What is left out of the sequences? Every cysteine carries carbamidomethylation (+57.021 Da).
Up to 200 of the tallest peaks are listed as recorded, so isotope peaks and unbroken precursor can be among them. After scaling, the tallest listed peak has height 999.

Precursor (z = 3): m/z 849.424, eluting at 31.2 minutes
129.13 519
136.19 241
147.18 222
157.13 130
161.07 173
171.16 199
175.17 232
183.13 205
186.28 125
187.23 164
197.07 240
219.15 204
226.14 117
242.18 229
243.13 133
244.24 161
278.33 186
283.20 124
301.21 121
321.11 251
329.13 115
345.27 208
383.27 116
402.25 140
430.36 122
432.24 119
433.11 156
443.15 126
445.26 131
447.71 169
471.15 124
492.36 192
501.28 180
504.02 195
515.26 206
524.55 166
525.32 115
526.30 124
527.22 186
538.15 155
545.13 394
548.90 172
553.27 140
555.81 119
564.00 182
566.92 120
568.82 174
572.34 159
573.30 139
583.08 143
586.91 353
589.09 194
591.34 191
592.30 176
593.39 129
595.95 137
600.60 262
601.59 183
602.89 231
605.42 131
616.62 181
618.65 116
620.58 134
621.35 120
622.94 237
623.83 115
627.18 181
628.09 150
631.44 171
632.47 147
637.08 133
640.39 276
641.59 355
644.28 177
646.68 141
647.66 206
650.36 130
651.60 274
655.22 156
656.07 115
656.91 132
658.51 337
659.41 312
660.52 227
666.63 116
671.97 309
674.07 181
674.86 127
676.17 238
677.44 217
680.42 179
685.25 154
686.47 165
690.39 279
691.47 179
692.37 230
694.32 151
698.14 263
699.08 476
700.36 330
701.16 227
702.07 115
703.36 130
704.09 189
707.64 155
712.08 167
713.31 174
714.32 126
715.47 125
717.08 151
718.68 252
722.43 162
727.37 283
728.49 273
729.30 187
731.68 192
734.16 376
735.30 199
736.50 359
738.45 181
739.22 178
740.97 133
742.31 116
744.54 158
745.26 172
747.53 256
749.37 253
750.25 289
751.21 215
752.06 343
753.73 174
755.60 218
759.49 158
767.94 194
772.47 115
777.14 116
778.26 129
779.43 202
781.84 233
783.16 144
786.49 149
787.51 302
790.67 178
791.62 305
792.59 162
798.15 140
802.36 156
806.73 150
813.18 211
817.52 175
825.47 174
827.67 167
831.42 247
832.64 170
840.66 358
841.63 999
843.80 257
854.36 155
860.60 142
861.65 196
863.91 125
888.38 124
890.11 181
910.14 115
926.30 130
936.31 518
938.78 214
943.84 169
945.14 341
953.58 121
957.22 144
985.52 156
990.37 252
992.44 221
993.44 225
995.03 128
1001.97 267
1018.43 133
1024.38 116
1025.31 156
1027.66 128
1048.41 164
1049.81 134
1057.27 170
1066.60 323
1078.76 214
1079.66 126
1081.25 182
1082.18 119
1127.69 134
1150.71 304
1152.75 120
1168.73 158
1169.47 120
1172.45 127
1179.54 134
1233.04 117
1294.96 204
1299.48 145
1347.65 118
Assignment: GMDKLIHDDKGSVTISNDGATIMK
Estimated confidence: 0.90
Modifications: none
Molecular formula: C106H180N30O38S2
Monoisotopic mass: 2545.2516 Da
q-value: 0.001
Protein's organism: Arabidopsis thaliana
Observed mass: 2545.250 Da
Order taken from the database: G1-K4, H7-V13, T14-I15, S16-A20, I22-M23
Peak identities: 129.13 (y1-H2O) | 147.18 (y1) | 432.24 (b4) | 492.36 (y4) | 545.13 (b5) | 658.51 (b6) | 699.08 (b13++) | 840.66 (b16-H2O++) | 936.31 (y9) | 945.14 (y18++) | 1078.76 (b21++) | 1150.71 (y11)

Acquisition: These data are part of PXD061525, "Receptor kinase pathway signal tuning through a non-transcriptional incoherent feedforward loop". The sample is from Arabidopsis thaliana. Experimental condition: treatment: CLE45 peptide; material: seedlings; dose: 20 nM; time: 2 h treatment; extract: anti-GFP immunoprecipitate, MAKR5 gel band 60-100 kDa. The proteins were cleaved with trypsin. The instrument used was Orbitrap Fusion. MS2 resolution: low (0.5 m/z tolerance).